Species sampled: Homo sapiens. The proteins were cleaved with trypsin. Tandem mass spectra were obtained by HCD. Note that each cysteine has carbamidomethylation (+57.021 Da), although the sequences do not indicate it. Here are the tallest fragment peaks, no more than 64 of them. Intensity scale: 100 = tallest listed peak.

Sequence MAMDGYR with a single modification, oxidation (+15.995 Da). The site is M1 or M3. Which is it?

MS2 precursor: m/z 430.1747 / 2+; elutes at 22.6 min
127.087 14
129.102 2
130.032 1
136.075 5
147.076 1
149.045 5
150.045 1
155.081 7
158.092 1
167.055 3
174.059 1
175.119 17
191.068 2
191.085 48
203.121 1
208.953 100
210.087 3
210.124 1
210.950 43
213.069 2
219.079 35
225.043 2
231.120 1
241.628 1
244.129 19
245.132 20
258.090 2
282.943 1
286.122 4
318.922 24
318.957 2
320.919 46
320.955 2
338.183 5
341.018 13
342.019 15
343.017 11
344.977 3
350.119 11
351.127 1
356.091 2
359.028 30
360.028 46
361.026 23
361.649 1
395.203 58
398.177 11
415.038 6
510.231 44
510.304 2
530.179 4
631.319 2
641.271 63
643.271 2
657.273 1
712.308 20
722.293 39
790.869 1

Modification at M1 explains b2 at 219.079, y5 at 641.271 and y6 at 712.308; modification at M3 does not. M[Oxidation]AMDGYR, with M1 as the site.

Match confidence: almost certain
Fragment ions: 175.12 [y1 +R]; 338.18 [y2 +Y]; 395.20 [y3 +G]; 510.23 [y4 +D]; 641.27 [y5 +M]; 712.31 [y6 +A]; 219.08 [b2 +M[Oxidation]A]; 350.12 [b3 +M]; 158.09 [y1-NH3]; 155.08 [b2-CH4SO]; 286.12 [b3-CH4SO]; 191.09 [a2]; 398.18 [precursor-CH4SO++]; 136.08 [immonium Y]